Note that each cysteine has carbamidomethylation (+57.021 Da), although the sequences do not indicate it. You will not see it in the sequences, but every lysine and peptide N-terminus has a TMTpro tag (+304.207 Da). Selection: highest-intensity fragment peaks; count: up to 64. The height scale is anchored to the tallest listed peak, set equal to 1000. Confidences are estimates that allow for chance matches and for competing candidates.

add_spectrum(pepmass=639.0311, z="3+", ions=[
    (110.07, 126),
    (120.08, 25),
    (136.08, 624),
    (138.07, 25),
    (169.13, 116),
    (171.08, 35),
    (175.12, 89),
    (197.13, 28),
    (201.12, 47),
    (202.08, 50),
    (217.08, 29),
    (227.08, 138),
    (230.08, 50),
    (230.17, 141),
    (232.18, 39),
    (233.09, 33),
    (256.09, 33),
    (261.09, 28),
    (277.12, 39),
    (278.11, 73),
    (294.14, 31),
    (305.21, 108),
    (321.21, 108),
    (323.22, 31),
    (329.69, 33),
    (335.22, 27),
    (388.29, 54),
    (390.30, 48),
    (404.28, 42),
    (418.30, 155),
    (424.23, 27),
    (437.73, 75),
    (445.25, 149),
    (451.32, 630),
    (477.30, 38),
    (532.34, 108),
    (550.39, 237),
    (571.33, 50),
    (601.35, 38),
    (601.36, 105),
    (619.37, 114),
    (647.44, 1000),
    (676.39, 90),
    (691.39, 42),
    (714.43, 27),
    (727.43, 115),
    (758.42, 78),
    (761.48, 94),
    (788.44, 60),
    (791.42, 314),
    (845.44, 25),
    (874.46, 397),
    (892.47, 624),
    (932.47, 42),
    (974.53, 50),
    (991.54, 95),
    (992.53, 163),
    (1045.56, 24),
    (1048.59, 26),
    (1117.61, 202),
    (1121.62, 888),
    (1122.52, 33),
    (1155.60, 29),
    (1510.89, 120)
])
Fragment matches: 451.32 y1 | 550.39 y2 | 647.44 y3 | 761.48 y4 | 418.30 b1 | 532.34 b2 | 619.37 b3 | 676.39 b4 | 791.42 b5 | 892.47 b6 | 991.54 b7 | 601.36 b3-18 | 874.46 b6-18 | 390.30 a1 | 169.13 PV-28 internal | 197.13 PV internal | 201.12 TV internal | 202.08 NS internal | 217.08 DT internal | 278.11 YN internal | 136.08 imm Y | 305.21 cleaved tag
ID: INSGDTVYNPVK
How sure: very strong
Chemical formula: C73[13C]14H141N17[15N]4O26
Precursor mass error: +0.4 ppm
Intensity explained: 60%
Stretches of unproven order: none

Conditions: Digestion: trypsin. Measurements were performed with Orbitrap Exploris 480 as the instrument. These are deconvoluted peaks, so an ion of higher charge, the precursor included, can appear at its 1+ m/z.